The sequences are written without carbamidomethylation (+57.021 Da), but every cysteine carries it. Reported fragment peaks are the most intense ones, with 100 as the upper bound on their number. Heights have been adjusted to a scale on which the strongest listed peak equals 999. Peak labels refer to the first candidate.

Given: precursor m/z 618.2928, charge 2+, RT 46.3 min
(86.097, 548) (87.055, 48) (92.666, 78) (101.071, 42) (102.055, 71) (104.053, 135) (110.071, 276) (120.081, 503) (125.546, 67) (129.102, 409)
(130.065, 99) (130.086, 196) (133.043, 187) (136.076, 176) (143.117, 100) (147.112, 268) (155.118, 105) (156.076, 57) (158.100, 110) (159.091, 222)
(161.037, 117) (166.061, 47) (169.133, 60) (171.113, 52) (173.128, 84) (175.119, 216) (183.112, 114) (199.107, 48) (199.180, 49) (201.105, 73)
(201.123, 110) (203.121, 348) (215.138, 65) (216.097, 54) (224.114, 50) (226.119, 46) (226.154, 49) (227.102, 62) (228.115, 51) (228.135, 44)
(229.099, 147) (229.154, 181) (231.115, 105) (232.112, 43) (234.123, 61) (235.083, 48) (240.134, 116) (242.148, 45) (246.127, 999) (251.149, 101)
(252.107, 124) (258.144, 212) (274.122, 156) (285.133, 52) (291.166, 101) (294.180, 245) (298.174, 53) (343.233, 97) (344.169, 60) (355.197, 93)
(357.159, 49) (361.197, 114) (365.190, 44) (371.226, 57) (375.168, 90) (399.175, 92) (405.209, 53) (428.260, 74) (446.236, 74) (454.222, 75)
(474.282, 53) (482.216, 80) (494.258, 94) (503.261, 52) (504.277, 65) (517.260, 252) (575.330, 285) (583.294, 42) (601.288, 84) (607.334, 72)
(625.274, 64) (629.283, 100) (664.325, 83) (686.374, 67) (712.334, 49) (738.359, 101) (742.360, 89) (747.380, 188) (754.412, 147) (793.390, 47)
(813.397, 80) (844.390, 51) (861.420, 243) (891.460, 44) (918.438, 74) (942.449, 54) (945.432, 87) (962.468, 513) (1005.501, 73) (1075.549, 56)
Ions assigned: 175.119 [y1 +R], 361.197 [y2 +W], 474.282 [y3 +L], 575.330 [y4 +T], 747.380 [y6 +GD], 861.420 [y7 +N], 962.468 [y8 +T], 1075.549 [y9 +L], 274.122 [b2 +CL], 375.168 [b3 +T], 344.169 [y2-NH3], 365.190 [y6-H2O²⁺], 844.390 [y7-NH3], 357.159 [b3-H2O], 133.043 [a1], 246.127 [a2], 86.097 [immonium L/I], 87.055 [immonium N], 159.091 [immonium W]
Peptide call: CLTNGDTLWR, 99%
Modifications: only the fixed ones; Calculated monoisotopic mass: 1234.5765 Da; Precursor error: -4.4 ppm; Cleavages seen: 8 of 9; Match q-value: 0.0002; Source protein: Polymeric immunoglobulin receptor (PIGR, P01833); Organism: Homo sapiens; Peptide ends: one end was not made by the enzyme; Residues the ladder does not order: G5-D6

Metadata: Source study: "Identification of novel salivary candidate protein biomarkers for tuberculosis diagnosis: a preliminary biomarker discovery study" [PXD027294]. The sample analysed here came from Homo sapiens. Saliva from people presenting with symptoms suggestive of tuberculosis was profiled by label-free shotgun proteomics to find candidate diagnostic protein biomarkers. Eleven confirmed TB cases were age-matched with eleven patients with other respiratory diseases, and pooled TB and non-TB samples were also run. Proteolytic enzyme: trypsin. The measurements used Q Exactive as the mass spectrometer and HCD for fragmentation.